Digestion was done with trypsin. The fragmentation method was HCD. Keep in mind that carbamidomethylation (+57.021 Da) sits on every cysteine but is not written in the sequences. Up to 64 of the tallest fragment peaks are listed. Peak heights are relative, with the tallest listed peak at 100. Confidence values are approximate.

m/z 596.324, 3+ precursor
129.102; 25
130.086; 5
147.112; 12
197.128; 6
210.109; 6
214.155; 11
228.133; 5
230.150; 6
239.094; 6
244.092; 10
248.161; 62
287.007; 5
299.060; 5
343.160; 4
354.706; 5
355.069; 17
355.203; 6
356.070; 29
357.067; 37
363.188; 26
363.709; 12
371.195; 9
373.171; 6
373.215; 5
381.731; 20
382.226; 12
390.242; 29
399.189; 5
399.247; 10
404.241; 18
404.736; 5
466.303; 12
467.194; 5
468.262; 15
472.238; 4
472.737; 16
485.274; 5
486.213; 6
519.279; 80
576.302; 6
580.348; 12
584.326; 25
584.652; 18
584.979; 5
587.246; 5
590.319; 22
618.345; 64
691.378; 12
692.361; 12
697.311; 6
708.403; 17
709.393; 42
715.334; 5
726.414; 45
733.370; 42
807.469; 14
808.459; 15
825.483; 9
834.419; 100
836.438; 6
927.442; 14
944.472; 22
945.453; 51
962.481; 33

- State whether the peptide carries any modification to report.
  No, none.

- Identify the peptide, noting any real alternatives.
  QIKINEVQTDVGVDTK [confident, 99%]

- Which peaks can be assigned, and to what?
  y8 at 834.419; y5 at 519.279; y6 at 618.345; y2 at 248.161; y9-NH3 at 945.453; b6 at 726.414; b6-NH3 at 709.393; y7 at 733.370; y9 at 962.481; y3 at 363.188; y1-H2O at 129.102; y9-H2O at 944.472; prec-H2O+++ at 590.319; b7-H2O++ at 404.241; b6-H2O at 708.403; y9-H2O++ at 472.737; b8-H2O++ at 468.262; b7-NH3 at 808.459; b7-H2O at 807.469; y1 at 147.112; b5-NH3 at 580.348; b4-NH3 at 466.303; b6++ at 363.709; a2 at 214.155; int. NE at 244.092; int. DVGV at 371.195; b7 at 825.483; y2-H2O at 230.150; b6-NH3++ at 355.203; int. TDVG at 373.171; b10-H2O++ at 576.302; int. IN at 228.133; b7-NH3++ at 404.736; b6-H2O++ at 354.706; int. KINE at 485.274; y1-NH3 at 130.086; int. NEV at 343.160